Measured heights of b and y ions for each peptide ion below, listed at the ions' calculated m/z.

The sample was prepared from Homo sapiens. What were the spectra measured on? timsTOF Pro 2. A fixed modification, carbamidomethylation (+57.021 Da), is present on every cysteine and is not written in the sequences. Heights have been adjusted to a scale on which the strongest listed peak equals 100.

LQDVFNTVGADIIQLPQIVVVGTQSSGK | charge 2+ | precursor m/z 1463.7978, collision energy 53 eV
506.2569 54 y5
607.3046 25 y6
664.3260 14 y7
763.3945 66 y8
818.4043 34 b7
862.4629 25 y9
961.5313 16 y10
1074.6154 49 y11
1299.7267 100 y13
1412.8108 13 y14
1514.7849 16 b14
1540.8694 67 y15
1627.8690 47 b15
1653.9534 36 y16

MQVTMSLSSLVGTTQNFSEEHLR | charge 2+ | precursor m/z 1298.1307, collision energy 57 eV
288.2030 66 y2
425.2619 100 y3
460.2224 21 b4
678.2949 40 b6
770.3792 42 y6
791.3790 39 b7
878.4110 18 b8
917.4476 92 y7
1031.4905 42 y8
1159.5491 45 y9
1177.5956 52 b11
1260.5967 34 y10
1418.6659 16 y12
1517.7343 18 y13

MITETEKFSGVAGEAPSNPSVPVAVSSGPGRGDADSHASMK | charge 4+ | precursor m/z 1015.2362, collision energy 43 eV
660.3134 52 y6
705.3124 28 b6
776.3716 63 b15++
833.4073 13 b7
914.9340 90 y19++
963.4603 75 y20++
1017.4778 15 b20++
1067.5078 19 b9
1105.0370 68 y23++
1124.5293 27 b10
1205.5745 52 y25++
1223.5977 38 b11
1254.1008 100 y26++
1289.6194 42 y27++
1294.6348 15 b12
1354.1406 49 y28++
1385.6227 13 y14
1551.7360 48 b15

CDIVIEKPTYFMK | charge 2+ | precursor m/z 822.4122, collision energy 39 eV
276.0649 37 b2
278.1533 44 y2
389.1489 68 b3
425.2217 46 y3
488.2173 100 b4
588.2850 26 y4
601.3014 45 b5
689.3327 46 y5
730.3440 20 b6
786.3855 11 y6
914.4804 65 y7
1043.5231 10 y8
1156.6071 68 y9
1219.6028 24 b10
1255.6755 12 y10
1366.6711 11 b11
1483.7865 34 y12
1497.7117 9 b12

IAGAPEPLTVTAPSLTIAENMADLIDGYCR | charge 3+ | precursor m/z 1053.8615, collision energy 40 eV
555.2344 96 y4
670.2614 100 y5
896.4294 24 y7
1011.4564 24 y8
1050.5830 91 b11
1055.5009 80 y19++
1218.6729 78 b13
1527.6566 33 y13

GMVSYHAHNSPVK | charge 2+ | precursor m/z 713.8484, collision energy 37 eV
430.2660 85 y4
544.3090 55 y5
675.2919 100 b6
681.3679 34 y6
752.4050 49 y7
997.4308 35 b9
1084.4629 45 b10

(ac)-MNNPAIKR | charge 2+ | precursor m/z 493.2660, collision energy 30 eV
288.1013 5 b2
303.2139 30 y2
402.1442 17 b3
416.2980 35 y3
487.3351 5 y4
499.1969 11 b4
570.2341 27 b5
584.3879 100 y5
698.4308 34 y6
812.4737 28 y7

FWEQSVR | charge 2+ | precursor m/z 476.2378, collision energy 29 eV
334.1550 33 b2
361.2194 6 y3
489.2780 46 y4
618.3206 100 y5
804.3999 8 y6